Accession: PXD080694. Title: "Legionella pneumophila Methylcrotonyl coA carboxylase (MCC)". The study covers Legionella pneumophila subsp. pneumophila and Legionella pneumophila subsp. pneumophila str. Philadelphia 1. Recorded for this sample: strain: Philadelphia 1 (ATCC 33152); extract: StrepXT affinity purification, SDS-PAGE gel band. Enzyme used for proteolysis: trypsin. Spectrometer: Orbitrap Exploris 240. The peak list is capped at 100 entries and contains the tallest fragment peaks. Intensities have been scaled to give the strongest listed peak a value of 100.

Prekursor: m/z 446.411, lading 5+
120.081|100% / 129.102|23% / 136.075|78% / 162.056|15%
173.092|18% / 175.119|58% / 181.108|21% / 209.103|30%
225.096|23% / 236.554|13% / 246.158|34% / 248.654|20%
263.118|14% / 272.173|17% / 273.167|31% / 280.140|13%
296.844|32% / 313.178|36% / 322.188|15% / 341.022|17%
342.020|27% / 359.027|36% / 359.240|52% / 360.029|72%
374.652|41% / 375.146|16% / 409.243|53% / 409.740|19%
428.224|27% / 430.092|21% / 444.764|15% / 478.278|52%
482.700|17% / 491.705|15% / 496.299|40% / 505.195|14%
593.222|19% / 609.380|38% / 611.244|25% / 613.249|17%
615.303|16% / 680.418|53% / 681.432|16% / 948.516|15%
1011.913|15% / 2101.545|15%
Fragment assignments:
ion	m/z
y1 +R	175.119
y2 +A	246.158
y3 +L	359.240
y4 +H	496.299
y4(2+)	248.654
y5 +L	609.380
y6 +A	680.418
y7(2+) +H	409.243
y7(3+)	273.167
y8(2+) +A	444.764
y8(3+)	296.844
b2 +HS	225.096
b6	611.244
b7(2+) +H	374.652
b9(2+) +YA	491.705
b11(2+) +EN	613.249
y11-NH3(2+)	615.303
b6-H2O	593.222
b9-H2O(2+)	482.700
internal AH-CO	181.108
internal AH	209.103
internal AHA	280.140
internal HAL	322.188
immonium Y	136.075
Best candidate: HSGVS(fo)DHYAENDAHALHLAR
Confidence: 0.60
Other possibilities: (fo)-HSGVSDHYAENDAHALHLAR (confidence 0.15); HS(fo)GVSDHYAENDAHALHLAR (confidence 0.10)
Organism: Legionella pneumophila